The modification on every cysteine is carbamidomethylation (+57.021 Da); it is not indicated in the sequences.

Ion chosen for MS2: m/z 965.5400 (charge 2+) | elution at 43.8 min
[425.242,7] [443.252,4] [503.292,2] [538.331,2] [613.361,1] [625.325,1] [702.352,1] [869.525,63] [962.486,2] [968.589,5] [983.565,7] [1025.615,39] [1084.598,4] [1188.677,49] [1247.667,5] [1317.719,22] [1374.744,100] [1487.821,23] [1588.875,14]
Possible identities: {"LEVTLGEYGVPAVVAAVSR": 0.99}
Mods: none
Chemical formula: C87H144N22O27
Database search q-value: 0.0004
Measured neutral mass: 1929.065 Da
Order taken from the database: L1-V3, P11-V14, A15-R19
Identified fragments: 1374.744 -> y14, 869.525 -> y9, 1188.677 -> y12, 1025.615 -> y11, 1487.821 -> y15, 1317.719 -> y13, 1588.875 -> y16, 425.242 -> b4-H2O, 968.589 -> y10, 443.252 -> b4, 962.486 -> b9, 503.292 -> y5, 538.331 -> b5-H2O, 613.361 -> b6

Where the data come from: The sample was obtained from Arabidopsis thaliana. Conditions of this sample: strain: Col-0; time: 2.5 weeks growth; medium: soil, 16 hour photoperiod. Digestion protease: trypsin. Instrument: Q Exactive.